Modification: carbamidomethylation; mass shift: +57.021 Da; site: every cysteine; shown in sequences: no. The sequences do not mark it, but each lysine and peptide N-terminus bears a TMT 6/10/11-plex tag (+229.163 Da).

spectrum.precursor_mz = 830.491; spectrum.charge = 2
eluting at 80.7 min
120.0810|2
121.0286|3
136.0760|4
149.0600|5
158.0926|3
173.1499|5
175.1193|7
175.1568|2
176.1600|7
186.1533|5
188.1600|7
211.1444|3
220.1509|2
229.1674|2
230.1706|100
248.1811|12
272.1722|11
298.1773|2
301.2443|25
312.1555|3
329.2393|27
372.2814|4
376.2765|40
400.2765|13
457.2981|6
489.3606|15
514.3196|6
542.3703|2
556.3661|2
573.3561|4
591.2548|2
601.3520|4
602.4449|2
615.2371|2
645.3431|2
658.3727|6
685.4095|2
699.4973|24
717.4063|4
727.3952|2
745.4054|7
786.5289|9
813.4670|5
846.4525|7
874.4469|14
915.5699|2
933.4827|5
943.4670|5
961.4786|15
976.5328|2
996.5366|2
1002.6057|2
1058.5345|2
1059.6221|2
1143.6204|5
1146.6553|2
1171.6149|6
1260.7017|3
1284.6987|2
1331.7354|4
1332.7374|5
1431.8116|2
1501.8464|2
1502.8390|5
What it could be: {"VAGGSGSESPLLK": "99%"}
Elemental formula: C67[13C]8H128N16[15N]2O23; Calculated monoisotopic mass: 1658.9609 Da; Matched intensity: 78%; Precursor neutral mass: 1658.967 Da; Residues the ladder does not order: none
Matched peaks: 376.2765 = y1 +K; 489.3606 = y2 +L; 602.4449 = y3 +L; 699.4973 = y4 +P; 786.5289 = y5 +S; 915.5699 = y6 +E; 1002.6057 = y7 +S; 1059.6221 = y8 +G; 1146.6553 = y9 +S; 1260.7017 = y11 +GG; 1331.7354 = y12 +A; 329.2393 = b1 +V; 400.2765 = b2 +A; 457.2981 = b3 +G; 514.3196 = b4 +G; 601.3520 = b5 +S; 658.3727 = b6 +G; 745.4054 = b7 +S; 874.4469 = b8 +E; 961.4786 = b9 +S; 1058.5345 = b10 +P; 1171.6149 = b11 +L; 1284.6987 = b12 +L; 727.3952 = b7-H2O; 943.4670 = b9-H2O; 301.2443 = a1; 372.2814 = a2; 573.3561 = a5; 717.4063 = a7; 846.4525 = a8; 933.4827 = a9; 1143.6204 = a11; 211.1444 = PL internal; 298.1773 = SPL internal; 230.1706 = tag ion; 1332.7374 = y12 13C

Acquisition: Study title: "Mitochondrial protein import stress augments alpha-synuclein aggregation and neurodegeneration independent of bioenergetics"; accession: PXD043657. Sample origin: Mus musculus. Experimental condition: material: spinal cord, Triton X-100 insoluble fraction; extract: 0.5% Triton X-100 insoluble fraction. Protease: trypsin. Analysis was carried out on Orbitrap Fusion Lumos.